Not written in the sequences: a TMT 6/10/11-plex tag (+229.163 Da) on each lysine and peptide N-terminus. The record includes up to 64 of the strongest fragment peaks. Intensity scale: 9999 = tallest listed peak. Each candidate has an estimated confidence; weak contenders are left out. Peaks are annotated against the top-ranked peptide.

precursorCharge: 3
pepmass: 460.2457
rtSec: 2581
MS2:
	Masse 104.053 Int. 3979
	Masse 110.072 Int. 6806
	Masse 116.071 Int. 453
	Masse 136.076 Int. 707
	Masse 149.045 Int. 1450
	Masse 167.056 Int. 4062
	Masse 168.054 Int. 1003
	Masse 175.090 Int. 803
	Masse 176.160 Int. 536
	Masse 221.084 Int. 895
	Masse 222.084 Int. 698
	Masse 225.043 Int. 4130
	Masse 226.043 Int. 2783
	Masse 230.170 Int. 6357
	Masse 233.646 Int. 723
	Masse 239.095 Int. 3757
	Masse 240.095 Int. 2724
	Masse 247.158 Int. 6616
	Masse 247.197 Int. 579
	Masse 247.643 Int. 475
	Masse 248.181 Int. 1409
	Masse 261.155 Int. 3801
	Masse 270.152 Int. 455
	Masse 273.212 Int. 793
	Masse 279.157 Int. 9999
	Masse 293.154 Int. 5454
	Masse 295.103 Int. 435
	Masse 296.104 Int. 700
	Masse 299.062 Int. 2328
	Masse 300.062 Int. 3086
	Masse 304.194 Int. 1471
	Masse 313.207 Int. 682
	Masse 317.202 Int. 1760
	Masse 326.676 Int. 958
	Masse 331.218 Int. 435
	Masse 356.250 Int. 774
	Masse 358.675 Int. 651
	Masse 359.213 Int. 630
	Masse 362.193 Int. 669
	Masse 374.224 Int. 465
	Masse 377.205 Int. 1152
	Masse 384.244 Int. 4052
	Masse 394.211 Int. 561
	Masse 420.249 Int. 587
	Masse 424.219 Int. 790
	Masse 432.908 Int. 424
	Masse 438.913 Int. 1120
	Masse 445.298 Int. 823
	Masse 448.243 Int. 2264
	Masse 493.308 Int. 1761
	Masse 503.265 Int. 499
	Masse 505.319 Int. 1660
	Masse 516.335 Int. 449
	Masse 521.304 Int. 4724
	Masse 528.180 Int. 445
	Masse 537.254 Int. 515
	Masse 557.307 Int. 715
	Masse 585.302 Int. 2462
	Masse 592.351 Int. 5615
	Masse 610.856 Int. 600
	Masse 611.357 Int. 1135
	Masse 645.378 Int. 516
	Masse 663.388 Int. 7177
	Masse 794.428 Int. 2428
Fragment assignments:
* 104.05 = imm(M)
* 110.07 = imm(H)
* 230.17 = whole tag
* 293.15 = b3++
* 358.68 = b4++
* 377.21 = b1
* 384.24 = b2-CH4SO
* 420.25 = a2
* 438.91 = precursor-CH4SO+++
* 448.24 = b2
* 505.32 = y2
* 516.34 = internal-ASK
* 521.30 = b3-CH4SO
* 557.31 = a3
* 585.30 = b3
* 592.35 = y3
* 645.38 = y4-H2O
* 663.39 = y4
* 794.43 = y5
Peptide: M[Oxidation]AHMASKE
Conf.: 0.99
Mods: oxidation on M1; Molecular formula: C52[13C]8H101N13[15N]2O17S2; Calculated monoisotopic mass: 1377.7150 Da; Share of listed intensity explained: 45%; Backbone bonds with an ion: 6 of 7; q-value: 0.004; Taxon: Homo sapiens; Precursor neutral mass: 1377.715 Da; Termini: one end was not made by the enzyme; Stretches of unproven order: K7-E8

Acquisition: The sample material stems from Homo sapiens. Sample details: strain: SK-MEL-5; material: melanoma cells. Proteolytic enzyme: trypsin. Instrument: Orbitrap Exploris 480; fragmentation: HCD.